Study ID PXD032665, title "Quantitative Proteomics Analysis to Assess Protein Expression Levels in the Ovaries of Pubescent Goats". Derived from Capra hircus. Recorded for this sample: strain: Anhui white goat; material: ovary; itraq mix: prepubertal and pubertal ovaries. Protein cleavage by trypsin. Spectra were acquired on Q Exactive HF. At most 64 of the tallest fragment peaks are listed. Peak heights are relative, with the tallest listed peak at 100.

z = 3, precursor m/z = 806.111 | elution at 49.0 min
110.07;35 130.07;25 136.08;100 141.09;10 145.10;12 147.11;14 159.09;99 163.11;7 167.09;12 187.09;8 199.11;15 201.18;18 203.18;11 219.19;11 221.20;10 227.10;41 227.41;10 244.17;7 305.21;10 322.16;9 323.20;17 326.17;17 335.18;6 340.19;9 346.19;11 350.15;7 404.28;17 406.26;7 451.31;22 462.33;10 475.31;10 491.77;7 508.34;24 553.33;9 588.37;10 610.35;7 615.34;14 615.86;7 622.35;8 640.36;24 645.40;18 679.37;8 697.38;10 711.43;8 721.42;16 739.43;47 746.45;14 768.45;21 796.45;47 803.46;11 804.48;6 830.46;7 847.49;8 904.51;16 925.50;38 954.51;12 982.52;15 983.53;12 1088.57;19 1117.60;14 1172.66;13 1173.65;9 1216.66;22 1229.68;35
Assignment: (itraq8)-TFSVWYVPEVTGTH(cam)K(itraq8)
Certainty: fairly confident
Modified residues: an iTRAQ 8-plex tag on the N-terminus, carbamidomethylation on H14 and an iTRAQ 8-plex tag on K15
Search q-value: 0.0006
Order not fixed by the main ion series: P8-V10
Peak labels: immonium H (110.07) | immonium Y (136.08) | immonium W (159.09) | int PE-CO (199.11) | int PE (227.10) | tag ion (305.21) | y2++ (323.20) | int VPE (326.17) | b1 (406.26) | y1 (451.31) | b2 (553.33) | y8++ (615.34) | b3-H2O (622.35) | b3 (640.36) | y2 (645.40) | a4 (711.43) | b4-H2O (721.42) | b4 (739.43) | y3 (746.45) | y4 (803.46) | y5 (904.51) | b5 (925.50) | b6 (1088.57) | y8 (1229.68)